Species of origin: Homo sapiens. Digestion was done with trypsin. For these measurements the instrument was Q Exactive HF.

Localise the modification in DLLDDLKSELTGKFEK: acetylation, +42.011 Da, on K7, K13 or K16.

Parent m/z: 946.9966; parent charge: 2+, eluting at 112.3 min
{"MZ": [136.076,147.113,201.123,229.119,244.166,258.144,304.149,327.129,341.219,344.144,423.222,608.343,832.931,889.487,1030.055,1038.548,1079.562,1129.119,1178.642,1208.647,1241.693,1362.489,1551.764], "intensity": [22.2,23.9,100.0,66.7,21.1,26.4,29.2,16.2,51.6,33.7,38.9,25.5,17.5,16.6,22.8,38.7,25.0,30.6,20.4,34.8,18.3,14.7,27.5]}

K7, not K13, is consistent with y5 at 608.343 and y9 at 1038.548. Fits K7, not K16: y3 at 423.222, y5 at 608.343 and y9 at 1038.548. The modification lies on K7, hence DLLDDLK(ac)SELTGKFEK.

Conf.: 99%
Ion assignments: 201.12 a2, 229.12 b2, 423.22 y3, 1038.55 y9, 1208.65 y10, 344.14 int(LDD), 1551.76 y13, 258.14 y2-18, 608.34 y5, 147.11 y1, 832.93 y14^2, 889.49 y15^2